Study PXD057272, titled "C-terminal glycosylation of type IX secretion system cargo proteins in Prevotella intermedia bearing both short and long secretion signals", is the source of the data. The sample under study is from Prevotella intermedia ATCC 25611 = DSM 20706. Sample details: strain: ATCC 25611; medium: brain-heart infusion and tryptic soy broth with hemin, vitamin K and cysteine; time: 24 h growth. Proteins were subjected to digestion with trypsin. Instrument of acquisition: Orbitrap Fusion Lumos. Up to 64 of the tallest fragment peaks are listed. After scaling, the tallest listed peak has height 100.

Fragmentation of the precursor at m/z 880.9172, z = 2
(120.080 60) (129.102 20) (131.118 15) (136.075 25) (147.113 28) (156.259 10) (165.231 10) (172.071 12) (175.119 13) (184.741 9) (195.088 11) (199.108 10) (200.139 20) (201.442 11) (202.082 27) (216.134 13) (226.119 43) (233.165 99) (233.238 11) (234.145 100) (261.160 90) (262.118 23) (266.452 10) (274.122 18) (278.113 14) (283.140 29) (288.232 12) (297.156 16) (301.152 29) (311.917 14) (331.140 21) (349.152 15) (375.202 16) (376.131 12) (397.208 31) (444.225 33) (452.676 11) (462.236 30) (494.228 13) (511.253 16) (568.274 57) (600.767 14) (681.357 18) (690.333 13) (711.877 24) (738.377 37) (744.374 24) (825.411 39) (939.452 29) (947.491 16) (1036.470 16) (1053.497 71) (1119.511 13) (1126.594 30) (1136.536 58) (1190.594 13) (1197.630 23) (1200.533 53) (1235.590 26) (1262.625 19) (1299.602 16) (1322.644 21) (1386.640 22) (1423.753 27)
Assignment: LFNSVM(diox)NNSGLGNFSK [low, 40%]
Peak labels: 234.145 is y2; 233.165 is a2; 261.160 is b2; 120.080 is imm(F); 1200.533 is y11; 444.225 is b4-18; 462.236 is b4; 301.152 is int(NSV); 283.140 is int(NSV-18); 147.113 is y1; 1386.640 is y13; 331.140 is int(FNS-18); 129.102 is y1-18; 1299.602 is y12; 375.202 is b3; 349.152 is int(FNS); 600.767 is y11^2; 216.134 is y2-18